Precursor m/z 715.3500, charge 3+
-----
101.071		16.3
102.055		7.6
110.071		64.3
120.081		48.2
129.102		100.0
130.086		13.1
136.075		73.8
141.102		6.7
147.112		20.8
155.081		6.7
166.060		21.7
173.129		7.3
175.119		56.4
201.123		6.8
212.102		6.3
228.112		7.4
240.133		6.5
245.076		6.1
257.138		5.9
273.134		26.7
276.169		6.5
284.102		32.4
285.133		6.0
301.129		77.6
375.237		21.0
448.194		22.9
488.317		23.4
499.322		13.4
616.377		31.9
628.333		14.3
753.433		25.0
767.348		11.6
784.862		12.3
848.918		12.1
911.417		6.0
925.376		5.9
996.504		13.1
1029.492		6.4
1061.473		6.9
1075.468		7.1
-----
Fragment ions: b2 = 301.129, Y immonium = 136.075, H immonium = 110.071, y1 = 175.119, F immonium = 120.081, y5 = 616.377, a2 = 273.134, y6 = 753.433, y4 = 488.317, b3 = 448.194, y3 = 375.237, Q immonium = 101.071, y8 = 996.504, y13^2 = 784.862, y14^2 = 848.918, E immonium = 102.055, int LS-CO = 173.129, int LS = 201.123, int FK = 276.169, int DE = 245.076, int HF = 285.133, int HF-CO = 257.138
Top hit: YHFKVDNDENEHQLSLR
Estimated confidence: strong
PTMs: none | Formula: C93H138N28O31 | Monoisotopic mass: 2143.0083 Da | Share of listed intensity explained: 66% | Organism: Homo sapiens | Precursor neutral mass: 2143.028 Da

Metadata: The sample comes from Homo sapiens. Sample details: strain: HUVEC (primary human umbilical vein endothelial cells); material: endothelial cells; treatment: interleukin 1-beta; extract: nuclear protein fraction; method: label-free DDA, Q Exactive. MS/MS fragmentation: HCD.